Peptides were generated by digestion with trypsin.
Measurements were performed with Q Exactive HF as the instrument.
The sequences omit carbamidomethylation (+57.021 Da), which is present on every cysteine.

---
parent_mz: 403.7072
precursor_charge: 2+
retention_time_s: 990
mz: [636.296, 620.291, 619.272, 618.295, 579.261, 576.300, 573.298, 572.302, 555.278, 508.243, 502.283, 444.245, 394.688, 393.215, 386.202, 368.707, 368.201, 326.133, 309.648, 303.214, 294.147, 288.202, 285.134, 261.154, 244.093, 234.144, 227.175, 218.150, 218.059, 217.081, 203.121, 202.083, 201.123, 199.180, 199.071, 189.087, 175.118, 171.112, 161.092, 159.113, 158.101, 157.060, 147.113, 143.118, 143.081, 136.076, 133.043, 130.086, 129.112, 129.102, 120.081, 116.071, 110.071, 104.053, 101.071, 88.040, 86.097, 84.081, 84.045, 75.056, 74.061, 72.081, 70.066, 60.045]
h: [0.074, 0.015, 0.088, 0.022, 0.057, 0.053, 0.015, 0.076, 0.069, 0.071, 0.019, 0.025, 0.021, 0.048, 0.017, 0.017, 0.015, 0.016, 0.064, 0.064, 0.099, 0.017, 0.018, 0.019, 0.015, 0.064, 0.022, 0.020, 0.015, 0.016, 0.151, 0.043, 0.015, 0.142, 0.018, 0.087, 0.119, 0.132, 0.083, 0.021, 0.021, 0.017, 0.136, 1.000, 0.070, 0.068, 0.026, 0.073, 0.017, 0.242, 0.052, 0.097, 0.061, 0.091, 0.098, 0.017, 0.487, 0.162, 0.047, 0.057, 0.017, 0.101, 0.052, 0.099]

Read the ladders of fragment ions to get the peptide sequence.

Charge 2+ and m/z 403.7072 put the neutral mass of the precursor at 805.400 Da.

The y series goes from the C-terminus, and its starting value is water plus a proton (19.018):
y1 147.113: +128.095 = K
y2 294.147: +147.034 = M(+15.99)
y3 393.215: +99.068 = V
y4 508.243: +115.028 = D
y5 636.296: +128.053 = Q
Remaining mass between the last y ion and MH+: 170.11 = possibly A + V, or G + L/I

Together the steps give [170.11 Da]QDVM(ox)K, with each open stretch written as its mass.

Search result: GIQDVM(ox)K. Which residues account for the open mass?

GI accounts for the 170.11 gap (calc. 170.106).
Total: 805.400 Da calculated, 805.400 Da from the precursor.

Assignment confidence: confident
Labelled peaks: imm. V (72.081), imm. Q-17 (84.045), imm. K-17 (84.081), imm. L/I (86.097), imm. D (88.040), imm. Q (101.071), imm. M (104.053), y1-18 (129.102), y1-17 (130.086), a2 (143.118), y1 (147.113), b2 (171.112), int(QD) (244.093), y2 (294.147), y5-18^2 (309.648), y3 (393.215), y4-64 (444.245), y4 (508.243), y5-64 (572.302), y5-18 (618.295), y5-17 (619.272), y5 (636.296)